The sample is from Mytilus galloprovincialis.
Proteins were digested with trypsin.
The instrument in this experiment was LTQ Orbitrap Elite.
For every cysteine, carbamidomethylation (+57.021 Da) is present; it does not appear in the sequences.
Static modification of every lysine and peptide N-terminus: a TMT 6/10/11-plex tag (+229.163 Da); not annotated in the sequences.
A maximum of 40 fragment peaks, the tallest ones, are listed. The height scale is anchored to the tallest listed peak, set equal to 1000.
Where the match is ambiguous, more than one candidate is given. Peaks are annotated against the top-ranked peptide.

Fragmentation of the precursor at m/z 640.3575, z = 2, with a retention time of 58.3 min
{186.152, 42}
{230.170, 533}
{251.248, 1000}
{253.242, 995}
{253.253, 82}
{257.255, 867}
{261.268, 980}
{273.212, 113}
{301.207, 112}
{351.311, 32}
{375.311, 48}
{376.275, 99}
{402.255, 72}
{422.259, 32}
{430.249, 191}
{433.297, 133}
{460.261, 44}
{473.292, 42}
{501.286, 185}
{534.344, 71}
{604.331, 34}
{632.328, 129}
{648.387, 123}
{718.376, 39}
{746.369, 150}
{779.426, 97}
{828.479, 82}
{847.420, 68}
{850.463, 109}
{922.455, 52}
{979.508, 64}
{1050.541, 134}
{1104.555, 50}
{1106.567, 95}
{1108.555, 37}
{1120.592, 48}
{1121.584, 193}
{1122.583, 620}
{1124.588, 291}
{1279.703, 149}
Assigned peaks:
376.275 → y1
433.297 → y2
534.344 → y3
648.387 → y4
779.426 → y5
850.463 → y6
979.508 → y7
301.207 → b1
430.249 → b2
501.286 → b3
632.328 → b4
746.369 → b5
847.420 → b6
273.212 → a1
402.255 → a2
473.292 → a3
604.331 → a4
718.376 → a5
1279.703 → parent
230.170 → whole tag
Plausible peptides:
- AEAMNTGK (confidence 99%)
Modifications: only the fixed ones
Calculated monoisotopic mass: 1278.7008 Da
Error: -0.2 ppm
Bonds covered: 7 of 7
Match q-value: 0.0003
Residues the ladder does not order: none